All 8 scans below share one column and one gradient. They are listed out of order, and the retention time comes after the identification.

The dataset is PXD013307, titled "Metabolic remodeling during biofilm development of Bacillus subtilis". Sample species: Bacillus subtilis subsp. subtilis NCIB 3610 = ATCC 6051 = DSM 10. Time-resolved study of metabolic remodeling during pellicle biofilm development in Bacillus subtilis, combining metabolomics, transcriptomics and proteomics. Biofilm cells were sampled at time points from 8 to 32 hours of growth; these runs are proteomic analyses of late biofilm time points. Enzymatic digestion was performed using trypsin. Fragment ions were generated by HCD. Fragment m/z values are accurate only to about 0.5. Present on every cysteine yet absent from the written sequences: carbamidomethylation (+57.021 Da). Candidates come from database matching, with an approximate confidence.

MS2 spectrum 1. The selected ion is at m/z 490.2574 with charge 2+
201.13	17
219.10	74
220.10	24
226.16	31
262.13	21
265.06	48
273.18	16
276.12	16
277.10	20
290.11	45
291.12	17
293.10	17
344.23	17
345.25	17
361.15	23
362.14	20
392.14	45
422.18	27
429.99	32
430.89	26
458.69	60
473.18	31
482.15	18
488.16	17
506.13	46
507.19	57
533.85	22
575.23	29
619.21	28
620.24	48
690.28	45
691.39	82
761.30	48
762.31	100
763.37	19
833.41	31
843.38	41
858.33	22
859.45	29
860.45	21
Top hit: M[+15.9949]AAAISLMR
Chance of being right: 0.99
Interpreted peaks: b2 at 219.10; y7 at 761.30; y4 at 506.13; y6 at 690.28; b3 at 290.11; y5 at 619.21; b4 at 361.15; a3 at 262.13; y4-H2O at 488.16
Retention time: 34.0 min

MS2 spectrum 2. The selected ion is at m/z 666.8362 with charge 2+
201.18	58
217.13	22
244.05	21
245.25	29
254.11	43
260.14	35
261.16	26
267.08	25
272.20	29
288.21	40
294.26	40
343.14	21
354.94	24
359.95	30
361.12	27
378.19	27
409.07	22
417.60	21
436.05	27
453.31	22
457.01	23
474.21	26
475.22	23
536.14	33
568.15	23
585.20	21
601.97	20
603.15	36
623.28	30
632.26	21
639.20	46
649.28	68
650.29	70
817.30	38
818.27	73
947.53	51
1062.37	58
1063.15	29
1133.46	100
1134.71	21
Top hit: VTADESQQDVLK
Chance of being right: 0.99
Interpreted peaks: b2 at 201.18; b3-H2O at 254.11; y7 at 817.30; b6 at 603.15; y2 at 260.14; b3 at 272.20; y4 at 474.21; y7²⁺ at 409.07; a3 at 244.05; b6-H2O or y5-NH3 at 585.20
Retention time: 24.1 min

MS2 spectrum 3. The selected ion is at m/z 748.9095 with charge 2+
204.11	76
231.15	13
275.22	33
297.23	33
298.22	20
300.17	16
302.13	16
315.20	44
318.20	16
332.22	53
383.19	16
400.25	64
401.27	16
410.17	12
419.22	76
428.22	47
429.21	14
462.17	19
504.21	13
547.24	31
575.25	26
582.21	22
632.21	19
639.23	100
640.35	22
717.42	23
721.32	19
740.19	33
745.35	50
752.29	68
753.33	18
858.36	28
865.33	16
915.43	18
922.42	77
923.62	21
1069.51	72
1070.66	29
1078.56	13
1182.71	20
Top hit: KGEIFGIIGYSGAGK
Chance of being right: 0.99
Interpreted peaks: y7 at 639.23; y10 at 922.42; y5 at 419.22; y2 at 204.11; y11 at 1069.51; y8 at 752.29; y4 at 332.22; b7 at 745.35; b4 at 428.22; b3 at 315.20; y3 at 275.22; parent-H2O²⁺ at 740.19; a5 at 547.24; y11 13C at 1070.66; b8 at 858.36; b5 at 575.25; a7 at 717.42; y7 13C at 640.35; y6 at 582.21; y12 at 1182.71; y10²⁺ at 462.17; b6 at 632.21; b9 at 915.43; y8 13C at 753.33; y9 at 865.33; b4 13C at 429.21; b10 at 1078.56; b4-H2O at 410.17
Retention time: 42.8 min

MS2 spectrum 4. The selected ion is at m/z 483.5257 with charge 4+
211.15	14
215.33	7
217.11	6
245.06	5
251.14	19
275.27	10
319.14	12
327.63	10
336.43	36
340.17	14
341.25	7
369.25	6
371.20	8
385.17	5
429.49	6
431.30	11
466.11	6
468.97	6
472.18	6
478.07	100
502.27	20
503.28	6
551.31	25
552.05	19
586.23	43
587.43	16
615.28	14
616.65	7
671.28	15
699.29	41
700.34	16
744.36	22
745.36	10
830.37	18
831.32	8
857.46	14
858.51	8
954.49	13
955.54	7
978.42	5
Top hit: TVRDNIMFPLEIAGVKK
Chance of being right: 0.99
Interpreted peaks: y9²⁺ at 478.07; b5 at 586.23; b6 at 699.29; y10²⁺ at 551.31; y7 at 744.36; y5 at 502.27; b7 at 830.37; b6 13C at 700.34; a6 at 671.28; y6 at 615.28; b3-NH3 at 340.17; y8 at 857.46; y9 at 954.49; y9³⁺ at 319.14; y4 at 431.30; y7 13C at 745.36; y2 at 275.27; y8 13C at 858.51; b7 13C at 831.32; y11²⁺ at 616.65; y9 13C at 955.54; y9-H2O²⁺ at 468.97; b4 at 472.18; y8²⁺ at 429.49; y5 13C at 503.28
Retention time: 47.3 min

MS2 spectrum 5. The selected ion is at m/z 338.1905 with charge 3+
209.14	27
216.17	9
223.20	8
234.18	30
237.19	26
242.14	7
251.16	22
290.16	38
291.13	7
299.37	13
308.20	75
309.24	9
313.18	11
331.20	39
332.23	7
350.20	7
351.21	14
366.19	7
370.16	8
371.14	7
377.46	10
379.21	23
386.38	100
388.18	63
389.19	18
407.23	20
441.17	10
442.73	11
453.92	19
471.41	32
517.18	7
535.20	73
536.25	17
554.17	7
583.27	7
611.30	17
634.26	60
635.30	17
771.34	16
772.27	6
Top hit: AGLHVFGPSK
Chance of being right: 0.99
Interpreted peaks: y7²⁺ at 386.38; y5 at 535.20; y4 at 388.18; y6 at 634.26; y3 at 331.20; y9²⁺ at 471.41; y2 at 234.18; b4 at 379.21; y4 13C at 389.19; y6 13C at 635.30; y5 13C at 536.25; y7 at 771.34; a4 at 351.21; y8²⁺ at 442.73; b6²⁺ or y3-H2O at 313.18; y2-H2O at 216.17; y4-H2O at 370.16; y5-H2O at 517.18; b3 at 242.14; y7 13C at 772.27
Retention time: 28.3 min

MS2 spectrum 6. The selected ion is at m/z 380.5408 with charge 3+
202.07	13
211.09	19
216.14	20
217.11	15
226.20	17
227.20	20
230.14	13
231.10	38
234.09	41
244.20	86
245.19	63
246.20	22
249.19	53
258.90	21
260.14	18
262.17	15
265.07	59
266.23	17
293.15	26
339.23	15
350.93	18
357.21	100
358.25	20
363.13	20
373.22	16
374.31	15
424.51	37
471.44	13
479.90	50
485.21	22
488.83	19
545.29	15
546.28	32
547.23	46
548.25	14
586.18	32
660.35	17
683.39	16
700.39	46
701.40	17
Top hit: YEFNTKPIK
Chance of being right: 0.99
Interpreted peaks: y3 at 357.21; a2 at 265.07; y6 at 700.39; y7²⁺ at 424.51; b2 at 293.15; y4 at 485.21; y3 13C at 358.25; y2 at 260.14; y6²⁺ at 350.93; y6 13C at 701.40; y6-NH3 at 683.39; y3-H2O at 339.23
Retention time: 26.5 min

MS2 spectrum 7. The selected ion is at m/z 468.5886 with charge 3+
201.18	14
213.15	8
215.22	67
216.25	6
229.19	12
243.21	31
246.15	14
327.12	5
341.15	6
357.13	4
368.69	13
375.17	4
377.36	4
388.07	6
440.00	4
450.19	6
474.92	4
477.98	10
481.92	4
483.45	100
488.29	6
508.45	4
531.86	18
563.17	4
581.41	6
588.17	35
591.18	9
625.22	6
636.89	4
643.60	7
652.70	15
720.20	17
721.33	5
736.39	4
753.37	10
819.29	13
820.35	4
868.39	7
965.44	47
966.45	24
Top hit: LEPVPDQHIEVK
Chance of being right: 0.99
Interpreted peaks: y8²⁺ at 483.45; a2 at 215.22; y8 at 965.44; b2 at 243.21; y8 13C at 966.45; y2 at 246.15; y6-NH3²⁺ or y6-H2O²⁺ at 368.69; y2-NH3 at 229.19; y6 at 753.37; y7 at 868.39; y5 at 625.22; y4 at 488.29; y10²⁺ at 581.41; y3-H2O at 357.13; y6-NH3 at 736.39; y3 at 375.17; y6²⁺ at 377.36; y11-H2O²⁺ at 636.89
Retention time: 29.8 min

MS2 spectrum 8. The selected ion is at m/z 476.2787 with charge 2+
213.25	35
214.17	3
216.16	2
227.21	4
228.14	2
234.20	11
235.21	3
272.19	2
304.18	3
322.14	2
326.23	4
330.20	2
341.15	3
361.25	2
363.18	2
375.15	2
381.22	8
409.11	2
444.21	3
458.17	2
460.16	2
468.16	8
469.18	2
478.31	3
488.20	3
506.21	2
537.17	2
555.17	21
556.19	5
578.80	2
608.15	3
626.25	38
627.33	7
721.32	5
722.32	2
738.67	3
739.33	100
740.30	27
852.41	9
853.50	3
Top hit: VILASSFSK
Chance of being right: 0.99
Interpreted peaks: y7 at 739.33; y6 at 626.25; b2 at 213.25; y7 13C at 740.30; y5 at 555.17; y2 at 234.20; y8 at 852.41; y3 at 381.22; y4 at 468.16; y6 13C at 627.33; y7-H2O at 721.32; y5 13C at 556.19; b3 at 326.23; y8 13C at 853.50; y6-H2O at 608.15; y2-H2O at 216.16; y4 13C at 469.18; y5-H2O at 537.17
Retention time: 33.3 min